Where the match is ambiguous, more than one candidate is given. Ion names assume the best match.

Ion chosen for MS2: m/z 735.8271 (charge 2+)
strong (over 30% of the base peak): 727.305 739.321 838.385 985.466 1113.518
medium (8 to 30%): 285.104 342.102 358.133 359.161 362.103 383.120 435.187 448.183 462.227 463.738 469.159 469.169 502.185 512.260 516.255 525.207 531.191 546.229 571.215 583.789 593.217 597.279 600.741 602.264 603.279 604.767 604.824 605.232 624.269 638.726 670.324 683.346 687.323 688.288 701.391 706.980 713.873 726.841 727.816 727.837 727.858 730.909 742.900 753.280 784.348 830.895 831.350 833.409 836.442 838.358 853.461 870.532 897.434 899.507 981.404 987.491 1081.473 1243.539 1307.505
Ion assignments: 739.321 [y6] | 838.385 [y7] | 985.466 [y8] | 1113.518 [y9] | 358.133 [b3] | 469.169 [b4-NH3] | 1307.505 [b11-NH3] | 727.305 [prec-NH3^2]
Best hit: [+57.0215]-GNEQFVDNSFEK
ID confidence: 25%
Not ruled out: GNE[+57.0215]QFVDNSFEK [15%]; something else [60%]
Too few site-determining ions to place the modification firmly.

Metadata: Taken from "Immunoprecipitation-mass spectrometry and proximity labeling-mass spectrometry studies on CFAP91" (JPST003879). The analysed material came from Mus musculus. Sample details: method: nanoLC-MS/MS, timsTOF Pro. The digesting enzyme was trypsin.